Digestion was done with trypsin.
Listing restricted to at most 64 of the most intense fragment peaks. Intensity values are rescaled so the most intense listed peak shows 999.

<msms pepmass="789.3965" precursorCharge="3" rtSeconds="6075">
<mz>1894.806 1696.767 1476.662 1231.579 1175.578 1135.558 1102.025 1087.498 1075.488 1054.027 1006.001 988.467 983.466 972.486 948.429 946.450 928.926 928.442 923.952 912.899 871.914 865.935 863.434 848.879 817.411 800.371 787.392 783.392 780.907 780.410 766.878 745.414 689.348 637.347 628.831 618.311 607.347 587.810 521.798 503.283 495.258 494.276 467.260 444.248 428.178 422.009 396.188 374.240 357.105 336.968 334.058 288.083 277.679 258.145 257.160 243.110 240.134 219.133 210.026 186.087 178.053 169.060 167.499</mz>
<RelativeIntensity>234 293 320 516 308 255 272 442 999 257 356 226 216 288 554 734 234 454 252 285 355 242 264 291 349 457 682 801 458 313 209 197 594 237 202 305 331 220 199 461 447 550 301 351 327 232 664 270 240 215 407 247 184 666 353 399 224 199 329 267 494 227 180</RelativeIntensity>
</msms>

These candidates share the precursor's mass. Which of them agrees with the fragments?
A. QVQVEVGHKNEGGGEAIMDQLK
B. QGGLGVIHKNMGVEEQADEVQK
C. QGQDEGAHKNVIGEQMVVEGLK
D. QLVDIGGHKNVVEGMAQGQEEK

B fits best. Matched b and y ions stand at 2 for A, 12 for B, 1 for C and 0 for D.

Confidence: high
Explained peaks: 374.240 = y3, 503.283 = y4, 618.311 = y5, 689.348 = y6, 817.411 = y7, 946.450 = y8, 1075.488 = y9, 1231.579 = y11, 1476.662 = y13, 1006.001 = y18++, 186.087 = b2, 243.110 = b3, 257.160 = y2-H2O, 258.145 = y2-NH3, 800.371 = y7-NH3, 928.442 = y8-H2O, 1054.027 = y19-NH3++, 169.060 = b2-NH3, 396.188 = b5-NH3, 494.276 = b6-H2O, 495.258 = b6-NH3, 587.810 = b12-H2O++, 637.347 = b13-H2O++, 766.878 = b15-NH3++, 865.935 = b17-H2O++, 923.952 = b18-NH3++, 988.467 = b19-NH3++, 1102.025 = b21-NH3++, 783.392 = precursor-H2O+++